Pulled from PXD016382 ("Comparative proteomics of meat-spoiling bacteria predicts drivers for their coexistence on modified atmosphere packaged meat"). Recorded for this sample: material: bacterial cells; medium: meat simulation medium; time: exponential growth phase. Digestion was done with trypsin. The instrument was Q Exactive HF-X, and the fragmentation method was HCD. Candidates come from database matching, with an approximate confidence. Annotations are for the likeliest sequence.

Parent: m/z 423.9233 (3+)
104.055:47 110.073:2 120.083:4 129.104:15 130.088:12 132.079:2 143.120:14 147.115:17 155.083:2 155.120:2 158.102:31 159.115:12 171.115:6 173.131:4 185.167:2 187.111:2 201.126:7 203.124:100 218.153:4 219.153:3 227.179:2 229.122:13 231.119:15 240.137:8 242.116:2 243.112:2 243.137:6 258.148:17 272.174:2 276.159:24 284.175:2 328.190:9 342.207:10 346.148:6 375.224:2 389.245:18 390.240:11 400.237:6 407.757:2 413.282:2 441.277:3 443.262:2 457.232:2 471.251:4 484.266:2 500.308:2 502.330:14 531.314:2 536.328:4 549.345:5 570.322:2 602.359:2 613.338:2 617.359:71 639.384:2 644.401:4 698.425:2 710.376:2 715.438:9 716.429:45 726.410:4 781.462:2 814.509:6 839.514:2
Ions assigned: imm M 104.055, y1-H2O+ 129.104, y1-NH3+ 130.088, y1+ 147.115, a2+ 171.115, y11+++ 390.240, y7++ 407.757, y4+ 531.314, y10++ 536.328, y5+ 644.401, y6+ 715.438, y7+ 814.509
Interpretation: TPGSIVAIRPMK (confident, 99%)
Molecular formula: C56H100N16O15S | Precursor error: +16.2 ppm | Share of listed intensity explained: 21% | Bond coverage: 7 of 11 | Observed mass: 1268.748 Da
Likely interfering peptide: MVDIIEK, 2+, precursor 424.24. Ions: b2+ 231.119, y2+ 276.159, b3+ 346.148, y3+ 389.245, y4+ 502.330, y5+ 617.359, y6+ 716.429